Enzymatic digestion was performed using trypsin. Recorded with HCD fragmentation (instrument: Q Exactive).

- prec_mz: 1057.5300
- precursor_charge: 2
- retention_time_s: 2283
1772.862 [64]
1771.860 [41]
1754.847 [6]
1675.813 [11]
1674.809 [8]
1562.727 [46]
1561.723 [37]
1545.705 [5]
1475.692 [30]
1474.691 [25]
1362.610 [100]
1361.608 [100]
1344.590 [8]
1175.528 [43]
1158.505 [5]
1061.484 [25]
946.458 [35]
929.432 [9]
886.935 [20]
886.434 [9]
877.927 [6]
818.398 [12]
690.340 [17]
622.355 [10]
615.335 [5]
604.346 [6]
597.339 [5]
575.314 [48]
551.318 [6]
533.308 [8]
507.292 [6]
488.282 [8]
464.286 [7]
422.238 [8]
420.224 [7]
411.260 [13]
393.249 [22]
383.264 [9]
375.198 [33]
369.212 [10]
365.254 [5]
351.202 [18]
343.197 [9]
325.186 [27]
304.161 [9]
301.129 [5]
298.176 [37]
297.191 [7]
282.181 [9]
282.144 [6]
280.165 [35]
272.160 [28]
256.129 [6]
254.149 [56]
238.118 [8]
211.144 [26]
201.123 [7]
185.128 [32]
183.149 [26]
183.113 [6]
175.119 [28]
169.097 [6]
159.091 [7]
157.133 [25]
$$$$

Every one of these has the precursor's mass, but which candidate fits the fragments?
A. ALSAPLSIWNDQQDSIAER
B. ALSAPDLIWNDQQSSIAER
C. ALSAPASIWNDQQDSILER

The answer is A. Matches among the b and y ions: 19 for A, 11 for B and 8 for C.

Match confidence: almost certain
Fragment matches: 175.119 = y1 | 304.161 = y2 | 375.198 = y3 | 488.282 = y4 | 575.314 = y5 | 690.340 = y6 | 818.398 = y7 | 946.458 = y8 | 1061.484 = y9 | 1175.528 = y10 | 1361.608 = y11 | 1474.691 = y12 | 1561.723 = y13 | 1674.809 = y14 | 1771.860 = y15 | 886.434 = y15^2 | 185.128 = b2 | 272.160 = b3 | 343.197 = b4 | 929.432 = y8-NH3 | 1158.505 = y10-NH3 | 1344.590 = y11-NH3 | 1754.847 = y15-NH3 | 877.927 = y15-NH3^2 | 254.149 = b3-H2O | 325.186 = b4-H2O | 422.238 = b5-H2O | 622.355 = b7-H2O | 157.133 = a2 | 169.097 = AP internal | 183.113 = LS-H2O internal | 183.149 = PL-CO internal | 201.123 = LS internal | 211.144 = PL internal | 238.118 = SAP-H2O internal | 256.129 = SAP internal | 280.165 = PLS-H2O internal | 282.181 = APL internal | 298.176 = PLS internal | 301.129 = WN internal | 369.212 = LSAP internal | 411.260 = PLSI internal | 597.339 = PLSIW internal | 159.091 = imm. W | 1362.610 = y11 13C | 1475.692 = y12 13C | 1562.727 = y13 13C | 1675.813 = y14 13C | 1772.862 = y15 13C